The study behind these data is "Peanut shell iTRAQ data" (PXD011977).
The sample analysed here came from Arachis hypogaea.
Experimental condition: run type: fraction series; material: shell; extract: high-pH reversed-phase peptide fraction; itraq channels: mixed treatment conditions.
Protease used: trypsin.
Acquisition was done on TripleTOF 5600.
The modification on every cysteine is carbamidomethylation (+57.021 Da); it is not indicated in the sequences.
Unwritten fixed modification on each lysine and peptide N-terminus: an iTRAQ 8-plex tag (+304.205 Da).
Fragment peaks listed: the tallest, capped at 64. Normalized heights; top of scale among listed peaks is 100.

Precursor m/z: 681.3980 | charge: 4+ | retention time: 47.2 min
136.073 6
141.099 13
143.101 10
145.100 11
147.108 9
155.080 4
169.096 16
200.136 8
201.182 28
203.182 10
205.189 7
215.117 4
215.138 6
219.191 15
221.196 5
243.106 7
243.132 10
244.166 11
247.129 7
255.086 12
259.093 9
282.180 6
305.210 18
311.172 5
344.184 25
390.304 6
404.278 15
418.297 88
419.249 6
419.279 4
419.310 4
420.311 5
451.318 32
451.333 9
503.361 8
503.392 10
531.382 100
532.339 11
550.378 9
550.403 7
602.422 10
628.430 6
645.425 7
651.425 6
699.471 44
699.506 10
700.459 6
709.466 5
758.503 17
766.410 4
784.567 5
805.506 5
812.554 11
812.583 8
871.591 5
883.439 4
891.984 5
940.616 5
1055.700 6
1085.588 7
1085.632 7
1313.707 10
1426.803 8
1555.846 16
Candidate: LIPAIQNIEIVEGSGGPGTVK with a sodium ion in place of a proton (+21.982 Da) (unlocalised), strong
Protein match: Bet v I/Major latex protein domain-containing protein (Ahy_B04g070188, A0A444ZFF7) | Neutral mass: 2721.563 Da
What each peak is: 169.096 internal PA | 282.180 internal IPA | 390.304 a1 | 418.297 b1 | 451.318 y1 | 503.392 a2 | 531.382 b2 | 550.378 y2 | 628.430 b3 | 651.425 y3 | 699.471 b4 | 805.506 y5 | 812.554 b5 | 891.984 y15^2 | 940.616 b6 | 1313.707 y11 | 1426.803 y12 | 1555.846 y13